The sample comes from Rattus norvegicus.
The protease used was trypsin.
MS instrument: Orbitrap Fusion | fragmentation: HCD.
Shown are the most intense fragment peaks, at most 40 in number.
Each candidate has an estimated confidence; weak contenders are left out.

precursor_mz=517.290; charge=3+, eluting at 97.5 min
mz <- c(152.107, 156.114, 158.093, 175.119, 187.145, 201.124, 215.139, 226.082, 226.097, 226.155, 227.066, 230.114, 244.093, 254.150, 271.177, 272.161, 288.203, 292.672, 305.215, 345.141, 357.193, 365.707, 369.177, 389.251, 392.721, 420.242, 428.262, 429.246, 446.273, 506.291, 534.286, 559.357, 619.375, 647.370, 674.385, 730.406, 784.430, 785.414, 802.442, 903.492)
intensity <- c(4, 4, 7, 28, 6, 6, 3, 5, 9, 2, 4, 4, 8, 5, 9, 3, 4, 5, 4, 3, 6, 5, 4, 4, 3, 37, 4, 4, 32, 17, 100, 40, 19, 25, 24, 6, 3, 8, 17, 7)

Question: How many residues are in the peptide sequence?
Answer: Number of residues: 11.

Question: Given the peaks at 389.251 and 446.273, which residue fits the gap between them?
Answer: Here the gap is 57.022, a match for glycine (G) with its residue mass of 57.021.

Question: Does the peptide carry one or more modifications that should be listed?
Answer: Yes, namely a TMTpro tag on the N-terminus.

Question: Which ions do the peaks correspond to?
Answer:
* 158.093 = y_1-NH3
* 175.119 = y_1
* 187.145 = internal-LT-CO
* 215.139 = internal-LT
* 230.114 = internal-TQ
* 244.093 = internal-QD
* 254.150 = internal-LGT-H2O
* 271.177 = y_2-NH3
* 272.161 = internal-LGT
* 288.203 = y_2
* 305.215 = cleaved tag
* 345.141 = internal-TQD
* 389.251 = y_3
* 392.721 = y_7-H2O 2+
* 420.242 = b_1
* 428.262 = y_4-H2O
* 429.246 = y_4-NH3
* 446.273 = y_4
* 506.291 = a_2
* 534.286 = b_2
* 559.357 = y_5
* 619.375 = a_3
* 647.370 = b_3
* 674.385 = y_6
* 730.406 = b_4-H2O
* 784.430 = y_7-H2O
* 785.414 = y_7-NH3
* 802.442 = y_7
* 903.492 = y_8

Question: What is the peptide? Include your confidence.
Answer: (+304.21)-DNLTQDLGTLR (firm, 99%)

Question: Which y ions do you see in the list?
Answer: y1, y2, y3, y4, y5, y6, y7 and y8.